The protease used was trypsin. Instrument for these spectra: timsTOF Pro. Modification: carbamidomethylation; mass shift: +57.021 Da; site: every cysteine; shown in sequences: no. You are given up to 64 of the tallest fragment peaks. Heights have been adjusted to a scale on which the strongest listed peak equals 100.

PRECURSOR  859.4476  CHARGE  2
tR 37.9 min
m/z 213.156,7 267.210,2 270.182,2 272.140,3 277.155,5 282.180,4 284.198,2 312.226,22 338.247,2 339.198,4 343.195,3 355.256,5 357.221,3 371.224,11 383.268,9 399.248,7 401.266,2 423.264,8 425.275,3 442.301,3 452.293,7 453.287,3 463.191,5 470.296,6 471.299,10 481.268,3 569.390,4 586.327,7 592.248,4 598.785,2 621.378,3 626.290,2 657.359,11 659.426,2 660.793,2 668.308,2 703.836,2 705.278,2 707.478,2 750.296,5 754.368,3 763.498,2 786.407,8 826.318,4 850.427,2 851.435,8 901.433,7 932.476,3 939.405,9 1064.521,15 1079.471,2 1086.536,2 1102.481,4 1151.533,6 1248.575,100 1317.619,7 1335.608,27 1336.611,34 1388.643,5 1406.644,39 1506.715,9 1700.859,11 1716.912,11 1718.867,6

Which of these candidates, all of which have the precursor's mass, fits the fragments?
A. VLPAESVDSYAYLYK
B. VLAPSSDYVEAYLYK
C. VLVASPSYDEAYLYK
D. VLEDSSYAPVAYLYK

VLVASPSYDEAYLYK, candidate C. Ion types: b and y; matched: 4 for A, 7 for B, 16 for C and 4 for D.

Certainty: 90%
Fragment assignments:
| m/z | ion |
|---|---|
| 213.156 | b2 |
| 277.155 | int YL |
| 284.198 | int LVA |
| 312.226 | b3 |
| 383.268 | b4 |
| 423.264 | y3 |
| 442.301 | a5 |
| 452.293 | b5-H2O |
| 470.296 | b5 |
| 586.327 | y4 |
| 657.359 | y5 |
| 668.308 | y11++ |
| 703.836 | y12++ |
| 786.407 | y6 |
| 850.427 | prec-H2O++ |
| 901.433 | y7 |
| 932.476 | b9 |
| 1151.533 | y9 |
| 1248.575 | y10 |
| 1317.619 | y11-H2O |
| 1335.608 | y11 |
| 1336.611 | y11 iso1 |
| 1388.643 | y12-H2O |
| 1406.644 | y12 |